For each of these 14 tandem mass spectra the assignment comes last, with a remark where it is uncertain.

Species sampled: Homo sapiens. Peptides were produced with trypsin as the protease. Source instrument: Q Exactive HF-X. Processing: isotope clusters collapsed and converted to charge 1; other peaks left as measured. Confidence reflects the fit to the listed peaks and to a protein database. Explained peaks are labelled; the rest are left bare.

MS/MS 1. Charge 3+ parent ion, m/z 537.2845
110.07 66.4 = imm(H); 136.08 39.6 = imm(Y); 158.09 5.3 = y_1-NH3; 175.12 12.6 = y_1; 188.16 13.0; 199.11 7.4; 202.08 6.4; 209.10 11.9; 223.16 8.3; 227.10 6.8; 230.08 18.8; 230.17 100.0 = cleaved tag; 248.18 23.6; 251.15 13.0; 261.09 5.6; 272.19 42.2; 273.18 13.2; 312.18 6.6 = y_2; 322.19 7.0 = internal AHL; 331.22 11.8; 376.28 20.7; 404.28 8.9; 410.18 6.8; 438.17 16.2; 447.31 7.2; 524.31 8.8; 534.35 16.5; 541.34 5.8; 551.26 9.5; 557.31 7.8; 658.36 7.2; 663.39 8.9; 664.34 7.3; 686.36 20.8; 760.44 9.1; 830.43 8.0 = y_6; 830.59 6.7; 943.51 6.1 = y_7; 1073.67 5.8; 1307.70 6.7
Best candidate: [TMT6plex]-NDAHLLQYNHR 0.45

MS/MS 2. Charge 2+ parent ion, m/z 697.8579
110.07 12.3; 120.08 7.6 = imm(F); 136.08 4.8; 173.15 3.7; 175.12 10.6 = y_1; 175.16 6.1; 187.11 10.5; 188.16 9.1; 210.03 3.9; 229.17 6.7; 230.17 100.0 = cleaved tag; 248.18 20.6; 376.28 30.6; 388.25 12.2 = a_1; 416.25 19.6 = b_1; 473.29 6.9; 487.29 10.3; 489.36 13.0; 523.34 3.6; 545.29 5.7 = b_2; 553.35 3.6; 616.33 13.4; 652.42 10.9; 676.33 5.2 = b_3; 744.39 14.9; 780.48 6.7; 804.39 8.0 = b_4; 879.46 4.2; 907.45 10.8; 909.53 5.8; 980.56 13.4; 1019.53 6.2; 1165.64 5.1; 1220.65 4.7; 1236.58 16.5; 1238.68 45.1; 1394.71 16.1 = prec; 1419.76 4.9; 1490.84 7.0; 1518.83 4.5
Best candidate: [TMT6plex]-WEMQPATFR 0.70

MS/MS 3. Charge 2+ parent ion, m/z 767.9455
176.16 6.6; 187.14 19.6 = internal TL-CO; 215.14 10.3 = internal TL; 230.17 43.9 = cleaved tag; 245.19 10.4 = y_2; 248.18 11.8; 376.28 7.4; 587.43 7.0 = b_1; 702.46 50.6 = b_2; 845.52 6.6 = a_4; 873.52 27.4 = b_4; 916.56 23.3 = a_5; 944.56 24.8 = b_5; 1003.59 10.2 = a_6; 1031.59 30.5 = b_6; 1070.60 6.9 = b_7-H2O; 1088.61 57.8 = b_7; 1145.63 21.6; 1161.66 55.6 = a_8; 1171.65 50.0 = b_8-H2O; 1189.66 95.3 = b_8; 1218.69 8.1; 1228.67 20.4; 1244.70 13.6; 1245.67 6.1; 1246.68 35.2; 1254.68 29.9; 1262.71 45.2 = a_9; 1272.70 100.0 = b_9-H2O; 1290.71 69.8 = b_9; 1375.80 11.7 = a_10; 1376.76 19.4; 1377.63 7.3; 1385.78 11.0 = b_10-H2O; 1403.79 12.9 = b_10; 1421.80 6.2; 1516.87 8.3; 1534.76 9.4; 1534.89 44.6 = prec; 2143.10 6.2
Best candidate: [TMT6plex]-K[TMT6plex]DGNASGTTLL 0.99
Mods: a TMT 6/10/11-plex tag on the N-terminus and a TMT 6/10/11-plex tag on K1 | Precursor error: -0.2 ppm | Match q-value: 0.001

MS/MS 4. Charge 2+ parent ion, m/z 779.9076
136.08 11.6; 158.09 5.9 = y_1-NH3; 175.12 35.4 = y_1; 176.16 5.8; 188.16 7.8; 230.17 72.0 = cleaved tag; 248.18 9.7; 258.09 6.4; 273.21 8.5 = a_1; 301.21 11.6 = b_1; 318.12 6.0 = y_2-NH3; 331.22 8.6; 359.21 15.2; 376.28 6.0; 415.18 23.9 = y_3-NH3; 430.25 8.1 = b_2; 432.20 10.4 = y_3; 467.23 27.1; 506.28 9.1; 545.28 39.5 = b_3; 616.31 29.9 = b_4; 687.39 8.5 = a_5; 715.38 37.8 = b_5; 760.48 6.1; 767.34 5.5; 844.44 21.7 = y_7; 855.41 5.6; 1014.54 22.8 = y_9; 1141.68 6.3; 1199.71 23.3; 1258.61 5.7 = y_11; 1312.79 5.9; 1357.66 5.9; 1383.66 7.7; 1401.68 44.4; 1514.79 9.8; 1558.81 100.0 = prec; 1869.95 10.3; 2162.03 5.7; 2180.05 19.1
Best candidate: [TMT6plex]-AEDAVPTLTPC[Carbamidomethyl]R 0.99
Mods: a TMT 6/10/11-plex tag on the N-terminus and carbamidomethylation on C11 | Precursor error: -1.1 ppm | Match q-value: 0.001

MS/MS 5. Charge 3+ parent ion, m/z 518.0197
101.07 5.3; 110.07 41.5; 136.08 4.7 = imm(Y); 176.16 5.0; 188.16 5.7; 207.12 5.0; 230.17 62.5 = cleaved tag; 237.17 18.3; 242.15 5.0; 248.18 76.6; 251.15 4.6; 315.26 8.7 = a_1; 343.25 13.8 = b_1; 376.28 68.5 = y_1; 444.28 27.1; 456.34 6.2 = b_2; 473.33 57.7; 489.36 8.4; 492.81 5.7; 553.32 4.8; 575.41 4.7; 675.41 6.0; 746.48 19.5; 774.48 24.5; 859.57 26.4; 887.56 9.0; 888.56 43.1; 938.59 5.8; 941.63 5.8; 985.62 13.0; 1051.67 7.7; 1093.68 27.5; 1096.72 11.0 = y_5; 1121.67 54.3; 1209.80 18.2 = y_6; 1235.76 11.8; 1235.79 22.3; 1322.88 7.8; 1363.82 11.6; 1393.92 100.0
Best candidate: [TMT6plex]-IISYLK[TMT6plex]K[TMT6plex] 0.85
Mods: a TMT 6/10/11-plex tag on the N-terminus, a TMT 6/10/11-plex tag on K6 and a TMT 6/10/11-plex tag on K7 | Precursor error: +0.3 ppm | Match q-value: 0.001

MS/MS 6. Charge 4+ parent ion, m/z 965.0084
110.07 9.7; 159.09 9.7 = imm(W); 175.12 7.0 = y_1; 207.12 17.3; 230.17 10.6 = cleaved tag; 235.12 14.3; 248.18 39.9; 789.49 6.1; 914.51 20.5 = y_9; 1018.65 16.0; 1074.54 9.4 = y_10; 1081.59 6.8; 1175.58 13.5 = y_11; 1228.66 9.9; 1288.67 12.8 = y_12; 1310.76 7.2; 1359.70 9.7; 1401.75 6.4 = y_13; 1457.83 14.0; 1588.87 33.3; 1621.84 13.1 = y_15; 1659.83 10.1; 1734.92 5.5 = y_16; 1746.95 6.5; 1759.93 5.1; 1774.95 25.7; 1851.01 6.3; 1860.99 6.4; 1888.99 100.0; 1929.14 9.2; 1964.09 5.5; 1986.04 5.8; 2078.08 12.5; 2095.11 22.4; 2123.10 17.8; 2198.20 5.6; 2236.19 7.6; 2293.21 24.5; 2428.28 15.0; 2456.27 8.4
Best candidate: [TMT6plex]-LIQERGWEFM[Oxidation]WNERLGYILTC[Carbamidomethyl]PSNLGTGLR via the M+2 peak 0.70; [TMT6plex]-LIQERGW[Oxidation]EFMWNERLGYILTC[Carbamidomethyl]PSNLGTGLR via the M+2 peak 0.05; [TMT6plex]-LIQERGWEFMW[Oxidation]NERLGYILTC[Carbamidomethyl]PSNLGTGLR via the M+2 peak 0.05

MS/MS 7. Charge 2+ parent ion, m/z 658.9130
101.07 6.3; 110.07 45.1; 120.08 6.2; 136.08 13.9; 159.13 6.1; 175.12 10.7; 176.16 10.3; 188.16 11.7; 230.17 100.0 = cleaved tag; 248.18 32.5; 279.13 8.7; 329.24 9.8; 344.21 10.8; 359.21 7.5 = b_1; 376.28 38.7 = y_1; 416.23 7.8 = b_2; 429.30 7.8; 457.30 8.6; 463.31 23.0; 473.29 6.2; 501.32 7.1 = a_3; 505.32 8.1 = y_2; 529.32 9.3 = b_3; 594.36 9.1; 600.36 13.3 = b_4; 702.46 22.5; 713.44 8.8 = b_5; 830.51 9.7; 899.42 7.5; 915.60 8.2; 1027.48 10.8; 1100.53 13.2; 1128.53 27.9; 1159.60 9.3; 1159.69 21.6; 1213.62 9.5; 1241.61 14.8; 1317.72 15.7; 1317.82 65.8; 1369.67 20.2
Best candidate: [TMT6plex]-EGIALVEK[TMT6plex] 0.90
Mods: a TMT 6/10/11-plex tag on the N-terminus and a TMT 6/10/11-plex tag on K8 | Precursor error: -0.2 ppm | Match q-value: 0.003

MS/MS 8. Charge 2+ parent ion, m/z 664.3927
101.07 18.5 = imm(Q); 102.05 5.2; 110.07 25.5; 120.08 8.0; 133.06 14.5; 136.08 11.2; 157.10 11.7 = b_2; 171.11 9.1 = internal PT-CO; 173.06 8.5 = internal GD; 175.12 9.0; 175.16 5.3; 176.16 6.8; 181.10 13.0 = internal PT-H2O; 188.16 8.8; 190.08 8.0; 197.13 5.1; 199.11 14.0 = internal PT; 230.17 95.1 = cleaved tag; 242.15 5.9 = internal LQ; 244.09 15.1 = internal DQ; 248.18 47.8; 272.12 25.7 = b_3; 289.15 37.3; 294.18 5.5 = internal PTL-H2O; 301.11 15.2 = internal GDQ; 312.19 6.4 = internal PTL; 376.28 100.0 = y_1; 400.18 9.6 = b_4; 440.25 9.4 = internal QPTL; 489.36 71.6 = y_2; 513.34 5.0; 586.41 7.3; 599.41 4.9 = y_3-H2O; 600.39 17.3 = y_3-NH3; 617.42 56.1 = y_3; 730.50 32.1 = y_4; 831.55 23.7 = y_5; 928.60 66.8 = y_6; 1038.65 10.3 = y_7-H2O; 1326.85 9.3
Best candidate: VGDQPTLQLK[TMT6plex] 0.99
Mods: a TMT 6/10/11-plex tag on K10 | Precursor error: -0.1 ppm | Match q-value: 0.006

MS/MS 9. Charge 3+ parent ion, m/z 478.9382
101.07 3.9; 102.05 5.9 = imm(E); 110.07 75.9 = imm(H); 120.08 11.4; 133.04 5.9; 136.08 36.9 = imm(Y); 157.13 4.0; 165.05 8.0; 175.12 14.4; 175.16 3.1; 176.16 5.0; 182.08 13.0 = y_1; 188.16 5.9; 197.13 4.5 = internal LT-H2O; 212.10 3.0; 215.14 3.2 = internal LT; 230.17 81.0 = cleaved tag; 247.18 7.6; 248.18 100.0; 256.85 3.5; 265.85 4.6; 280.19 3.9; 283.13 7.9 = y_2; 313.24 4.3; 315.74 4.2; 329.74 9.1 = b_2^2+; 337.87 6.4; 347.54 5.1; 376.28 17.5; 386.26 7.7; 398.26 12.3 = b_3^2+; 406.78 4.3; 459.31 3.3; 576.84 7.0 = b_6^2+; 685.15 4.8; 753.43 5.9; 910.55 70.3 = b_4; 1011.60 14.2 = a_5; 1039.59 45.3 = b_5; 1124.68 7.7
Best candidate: [TMT6plex]-AK[TMT6plex]HDELTY 0.99
Mods: a TMT 6/10/11-plex tag on the N-terminus and a TMT 6/10/11-plex tag on K2 | Precursor error: +0.5 ppm | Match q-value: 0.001

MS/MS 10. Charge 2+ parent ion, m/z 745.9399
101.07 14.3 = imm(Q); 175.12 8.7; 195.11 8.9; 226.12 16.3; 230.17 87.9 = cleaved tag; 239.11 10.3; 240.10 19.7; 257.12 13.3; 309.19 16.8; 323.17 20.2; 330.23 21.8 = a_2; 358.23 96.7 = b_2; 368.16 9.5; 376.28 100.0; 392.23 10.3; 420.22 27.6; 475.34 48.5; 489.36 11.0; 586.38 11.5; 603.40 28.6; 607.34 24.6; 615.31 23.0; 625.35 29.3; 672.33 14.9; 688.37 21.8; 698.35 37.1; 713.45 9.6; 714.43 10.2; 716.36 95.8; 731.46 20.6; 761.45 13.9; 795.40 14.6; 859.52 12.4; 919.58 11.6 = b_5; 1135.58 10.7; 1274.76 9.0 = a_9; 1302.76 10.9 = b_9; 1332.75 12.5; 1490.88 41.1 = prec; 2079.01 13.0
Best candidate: [TMT6plex]-GAFGK[TMT6plex]PQGTVA 0.50

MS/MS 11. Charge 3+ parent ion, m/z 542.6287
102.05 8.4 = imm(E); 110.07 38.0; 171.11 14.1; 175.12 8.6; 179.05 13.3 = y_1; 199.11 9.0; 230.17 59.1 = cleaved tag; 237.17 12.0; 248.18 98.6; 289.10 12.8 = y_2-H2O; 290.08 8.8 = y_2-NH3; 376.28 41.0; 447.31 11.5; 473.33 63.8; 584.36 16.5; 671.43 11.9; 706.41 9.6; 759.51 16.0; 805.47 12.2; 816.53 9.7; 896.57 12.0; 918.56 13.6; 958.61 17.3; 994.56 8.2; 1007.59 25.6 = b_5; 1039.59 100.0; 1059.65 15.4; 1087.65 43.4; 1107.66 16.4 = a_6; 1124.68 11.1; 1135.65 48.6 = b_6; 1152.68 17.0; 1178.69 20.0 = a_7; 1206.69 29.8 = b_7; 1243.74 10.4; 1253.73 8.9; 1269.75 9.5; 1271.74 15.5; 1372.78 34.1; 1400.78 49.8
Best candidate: [TMT6plex]-AGK[TMT6plex]YEQAIQC[Carbamidomethyl] 0.75

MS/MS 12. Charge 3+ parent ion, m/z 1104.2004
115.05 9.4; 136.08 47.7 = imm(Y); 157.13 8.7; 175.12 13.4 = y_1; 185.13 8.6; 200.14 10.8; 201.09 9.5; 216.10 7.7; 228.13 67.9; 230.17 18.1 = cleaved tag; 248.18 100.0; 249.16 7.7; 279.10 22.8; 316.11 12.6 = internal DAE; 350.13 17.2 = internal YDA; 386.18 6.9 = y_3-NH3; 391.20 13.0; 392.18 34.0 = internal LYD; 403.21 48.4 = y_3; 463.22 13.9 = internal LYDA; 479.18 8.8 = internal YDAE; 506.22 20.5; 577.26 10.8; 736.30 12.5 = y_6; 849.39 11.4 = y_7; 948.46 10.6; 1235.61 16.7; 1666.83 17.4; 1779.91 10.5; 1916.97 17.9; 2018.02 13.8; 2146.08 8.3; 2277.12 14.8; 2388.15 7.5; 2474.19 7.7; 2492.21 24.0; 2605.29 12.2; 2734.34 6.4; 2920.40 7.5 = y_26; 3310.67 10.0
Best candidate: [TMT6plex]-C[Carbamidomethyl]LYDAEIAQIQ[Deamidated]THASETSVILSMDNNR via the M+1 peak 0.30; [TMT6plex]-C[Carbamidomethyl]LYDAEIAQ[Deamidated]IQTHASETSVILSMDNNR via the M+1 peak 0.25

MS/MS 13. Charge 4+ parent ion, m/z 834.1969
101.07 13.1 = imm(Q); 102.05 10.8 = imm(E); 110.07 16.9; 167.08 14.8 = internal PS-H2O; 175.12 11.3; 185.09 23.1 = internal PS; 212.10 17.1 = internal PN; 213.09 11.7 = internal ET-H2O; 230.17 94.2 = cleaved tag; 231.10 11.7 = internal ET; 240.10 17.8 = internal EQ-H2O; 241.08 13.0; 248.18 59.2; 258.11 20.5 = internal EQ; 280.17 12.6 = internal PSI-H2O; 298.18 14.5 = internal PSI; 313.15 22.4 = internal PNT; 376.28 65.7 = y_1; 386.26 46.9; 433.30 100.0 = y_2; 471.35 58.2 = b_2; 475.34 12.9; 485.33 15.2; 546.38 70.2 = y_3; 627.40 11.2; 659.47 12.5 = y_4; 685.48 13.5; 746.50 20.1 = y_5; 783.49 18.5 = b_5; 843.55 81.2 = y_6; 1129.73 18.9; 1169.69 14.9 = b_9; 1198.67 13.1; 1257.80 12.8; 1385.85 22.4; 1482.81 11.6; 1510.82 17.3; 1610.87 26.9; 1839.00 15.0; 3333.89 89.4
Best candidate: LK[TMT6plex]PNTPFAATSSMGLETEEQEPSIIGK[TMT6plex] 0.90
Mods: a TMT 6/10/11-plex tag on K2 and a TMT 6/10/11-plex tag on K27 | Precursor error: +0.2 ppm | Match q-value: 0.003

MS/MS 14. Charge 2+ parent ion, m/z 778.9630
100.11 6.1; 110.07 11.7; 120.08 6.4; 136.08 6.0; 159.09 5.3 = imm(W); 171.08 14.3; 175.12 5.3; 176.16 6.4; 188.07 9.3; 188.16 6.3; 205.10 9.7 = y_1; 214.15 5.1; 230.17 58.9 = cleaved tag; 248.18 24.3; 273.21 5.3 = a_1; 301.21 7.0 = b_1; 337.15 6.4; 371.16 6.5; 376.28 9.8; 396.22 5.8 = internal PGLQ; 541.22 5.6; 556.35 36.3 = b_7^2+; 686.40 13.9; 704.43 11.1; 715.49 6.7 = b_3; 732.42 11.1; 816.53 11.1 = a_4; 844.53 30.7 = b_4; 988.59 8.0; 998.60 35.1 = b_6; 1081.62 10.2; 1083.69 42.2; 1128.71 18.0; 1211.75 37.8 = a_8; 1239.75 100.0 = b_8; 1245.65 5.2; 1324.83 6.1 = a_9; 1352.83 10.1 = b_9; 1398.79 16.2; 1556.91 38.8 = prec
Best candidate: [TMT6plex]-AGK[TMT6plex]EPGLQIW 0.99
Mods: a TMT 6/10/11-plex tag on the N-terminus and a TMT 6/10/11-plex tag on K3 | Precursor error: -0.9 ppm | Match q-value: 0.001